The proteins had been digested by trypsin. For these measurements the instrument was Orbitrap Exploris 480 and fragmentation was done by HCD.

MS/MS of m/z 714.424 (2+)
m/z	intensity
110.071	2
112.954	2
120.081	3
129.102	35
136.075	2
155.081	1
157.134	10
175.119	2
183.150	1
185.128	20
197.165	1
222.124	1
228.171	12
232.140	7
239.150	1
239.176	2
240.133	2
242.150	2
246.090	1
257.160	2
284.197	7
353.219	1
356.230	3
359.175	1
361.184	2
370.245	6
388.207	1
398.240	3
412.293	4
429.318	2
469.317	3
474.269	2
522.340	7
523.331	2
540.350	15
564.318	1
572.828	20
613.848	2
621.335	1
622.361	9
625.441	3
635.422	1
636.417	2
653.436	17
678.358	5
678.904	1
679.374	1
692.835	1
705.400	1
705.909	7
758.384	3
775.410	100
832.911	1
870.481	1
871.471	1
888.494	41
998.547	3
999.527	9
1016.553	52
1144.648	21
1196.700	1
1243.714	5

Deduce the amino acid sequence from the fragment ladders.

With a charge of 2+, the precursor at m/z 714.424 amounts to 1426.833 Da as a neutral molecule.

y series (read from the C-terminus; start 19.018, water plus a proton):
y1 175.119: +156.101 = R
y2 232.140: +57.021 = G
y3 361.184: +129.044 = E
y4 474.269: +113.085 = L/I
y5 621.335: +147.066 = F
y6 678.358: +57.023 = G
y7 775.410: +97.052 = P
y8 888.494: +113.084 = L/I
y9 1016.553: +128.059 = Q
y10 1144.648: +128.095 = K
y11 1243.714: +99.066 = V
End of the y ladder to MH+: 184.13 = a gap (could be A + L/I, in either order)

b series, reading in from the N-terminus, initial value a proton (1.007):
b2 185.128: +184.121 = a gap (could be A + L/I, in either order)
b3 284.197: +99.069 = V
b4 412.293: +128.096 = K
b5 540.350: +128.057 = Q
b6 653.436: +113.086 = L/I
b? 1196.700: +543.264 = a stretch that the mass alone does not identify
The last b ion falls 213.13 short of MH+ minus water, which corresponds to a gap (could be G + R, or N + V, in either order)

Sequence with mass gaps: [184.121 Da]VKQLPGFLEGR. Each L may be isoleucine.

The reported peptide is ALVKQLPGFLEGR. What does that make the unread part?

AL accounts for the 184.121 gap (calc. 184.121).
The peptide's calculated mass is 1426.830 Da.

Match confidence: high, 99%
Ion assignments:
* 175.119 = y1
* 232.140 = y2
* 361.184 = y3
* 474.269 = y4
* 621.335 = y5
* 678.358 = y6
* 775.410 = y7
* 388.207 = y7 2+
* 888.494 = y8
* 1016.553 = y9
* 1144.648 = y10
* 572.828 = y10 2+
* 1243.714 = y11
* 622.361 = y11 2+
* 678.904 = y12 2+
* 185.128 = b2
* 284.197 = b3
* 412.293 = b4
* 540.350 = b5
* 653.436 = b6
* 1196.700 = b11
* 758.384 = y7-NH3
* 870.481 = y8-H2O
* 871.471 = y8-NH3
* 998.547 = y9-H2O
* 999.527 = y9-NH3
* 564.318 = y10-NH3 2+
* 613.848 = y11-NH3 2+
* 522.340 = b5-H2O
* 635.422 = b6-H2O
* 157.134 = a2
* 625.441 = a6
* 705.909 = p-NH3 2+
* 155.081 = int PG
* 228.171 = int VK
* 242.150 = int QL
* 257.160 = int KQ
* 356.230 = int VKQ
* 370.245 = int KQL
* 469.317 = int LVKQ
* 120.081 = imm. F